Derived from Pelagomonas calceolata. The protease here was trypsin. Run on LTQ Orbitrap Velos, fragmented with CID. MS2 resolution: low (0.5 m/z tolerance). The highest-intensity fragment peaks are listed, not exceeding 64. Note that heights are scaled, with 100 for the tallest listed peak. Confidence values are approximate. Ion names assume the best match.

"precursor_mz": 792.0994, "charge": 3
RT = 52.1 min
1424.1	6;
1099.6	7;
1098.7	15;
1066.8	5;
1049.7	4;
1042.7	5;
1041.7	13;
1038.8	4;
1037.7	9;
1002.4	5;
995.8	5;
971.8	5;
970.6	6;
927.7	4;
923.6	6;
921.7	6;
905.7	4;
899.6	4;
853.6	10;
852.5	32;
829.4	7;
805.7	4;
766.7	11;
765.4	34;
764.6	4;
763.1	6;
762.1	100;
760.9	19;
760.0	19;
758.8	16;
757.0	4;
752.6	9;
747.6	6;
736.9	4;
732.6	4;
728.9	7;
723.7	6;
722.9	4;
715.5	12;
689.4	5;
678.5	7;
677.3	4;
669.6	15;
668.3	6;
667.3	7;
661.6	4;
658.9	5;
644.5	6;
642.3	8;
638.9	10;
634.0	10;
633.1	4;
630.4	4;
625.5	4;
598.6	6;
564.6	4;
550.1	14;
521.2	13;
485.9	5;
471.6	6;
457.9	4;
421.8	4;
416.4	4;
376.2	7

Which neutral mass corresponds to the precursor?
Result 2373.276 Da; calc: (m/z − 1.00728) × 3.

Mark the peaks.
376.2 = y_1 +K(tmt), 765.4 = y_4 +PYE, 852.5 = y_5 +S, 923.6 = y_6 +A, 1037.7 = y_7 +N, 638.9 = y_10^2 +PAA, 667.3 = y_11^2 +G, 899.6 = b_7, 970.6 = b_8 +A, 1041.7 = b_9 +A, 1098.7 = b_10 +G, 550.1 = b_10^2, 598.6 = b_11^2 +P, 634.0 = b_12^2 +A, 669.6 = b_13^2 +A, 762.1 = b_15^2 +NA, 805.7 = b_16^2 +S, 747.6 = y_4-H2O, 642.3 = b_4-H2O, 853.6 = y_5+i, 1038.8 = y_7+i, 1042.7 = b_9+i, 1099.6 = b_10+i

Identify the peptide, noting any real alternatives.
(tmt)-IVM(ox)AAPAAAGPAANASPYEK(tmt)
Confidence: probable

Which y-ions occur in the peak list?
y1, y4, y5, y6, y7, y10 and y11.